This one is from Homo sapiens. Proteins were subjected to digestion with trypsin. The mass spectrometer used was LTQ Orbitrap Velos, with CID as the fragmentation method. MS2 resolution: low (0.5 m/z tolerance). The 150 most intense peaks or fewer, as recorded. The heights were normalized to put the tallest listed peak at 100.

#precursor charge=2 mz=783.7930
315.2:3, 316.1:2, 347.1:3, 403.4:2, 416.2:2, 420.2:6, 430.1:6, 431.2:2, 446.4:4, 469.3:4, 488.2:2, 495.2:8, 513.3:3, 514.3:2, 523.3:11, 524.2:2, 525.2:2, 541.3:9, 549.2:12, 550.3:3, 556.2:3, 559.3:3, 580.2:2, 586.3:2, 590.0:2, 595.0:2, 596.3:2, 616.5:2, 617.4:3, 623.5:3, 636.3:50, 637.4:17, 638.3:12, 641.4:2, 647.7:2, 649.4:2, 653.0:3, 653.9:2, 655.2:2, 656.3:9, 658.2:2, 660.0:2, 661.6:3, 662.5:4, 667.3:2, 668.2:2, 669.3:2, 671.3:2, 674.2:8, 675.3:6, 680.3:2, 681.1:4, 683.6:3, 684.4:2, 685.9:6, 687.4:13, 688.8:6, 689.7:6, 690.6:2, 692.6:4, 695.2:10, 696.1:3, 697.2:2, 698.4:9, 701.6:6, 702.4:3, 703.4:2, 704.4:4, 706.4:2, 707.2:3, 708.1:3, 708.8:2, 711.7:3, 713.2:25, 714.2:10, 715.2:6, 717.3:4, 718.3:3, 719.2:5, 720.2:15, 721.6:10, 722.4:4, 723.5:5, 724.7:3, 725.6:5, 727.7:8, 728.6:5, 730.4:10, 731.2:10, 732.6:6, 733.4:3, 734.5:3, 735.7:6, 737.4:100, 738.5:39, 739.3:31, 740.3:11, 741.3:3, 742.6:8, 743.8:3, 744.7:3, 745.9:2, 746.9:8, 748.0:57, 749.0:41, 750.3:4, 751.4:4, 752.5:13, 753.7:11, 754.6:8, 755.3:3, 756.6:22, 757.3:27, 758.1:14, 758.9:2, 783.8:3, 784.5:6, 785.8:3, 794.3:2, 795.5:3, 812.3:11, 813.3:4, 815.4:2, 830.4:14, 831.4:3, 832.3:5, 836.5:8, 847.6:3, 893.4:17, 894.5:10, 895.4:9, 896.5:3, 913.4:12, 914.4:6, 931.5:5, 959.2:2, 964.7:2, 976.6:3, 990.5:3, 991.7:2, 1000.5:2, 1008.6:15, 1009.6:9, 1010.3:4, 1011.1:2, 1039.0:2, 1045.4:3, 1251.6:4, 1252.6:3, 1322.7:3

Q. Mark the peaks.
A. 420.2: y3 +NMR; 549.2: y4 +E; 636.3: y5 +S; 737.4: y6 +T; 836.5: y7 +V; 893.4: y8 +G; 1008.6: y9 +D; 1251.6: y10 +Y[Phospho]; 559.3: b4; 674.2: b5 +D; 830.4: b7 +GV; 931.5: b8 +T; 990.5: y9-H2O; 541.3: b4-H2O; 656.3: b5-H2O; 713.2: b6-H2O; 812.3: b7-H2O; 913.4: b8-H2O; 550.3: y4 isotope; 637.4: y5 isotope; 714.2: b6-H2O isotope; 738.5: y6 isotope; 813.3: b7-H2O isotope; 831.4: b7 isotope; 894.5: y8 isotope; 914.4: b8-H2O isotope; 991.7: y9-H2O isotope; 1009.6: y9 isotope; 1252.6: y10 isotope

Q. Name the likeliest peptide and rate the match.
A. EDAY[Phospho]DGVTSENMR, firm, 99%

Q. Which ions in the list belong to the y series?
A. y3, y4, y5, y6, y7, y8, y9 and y10.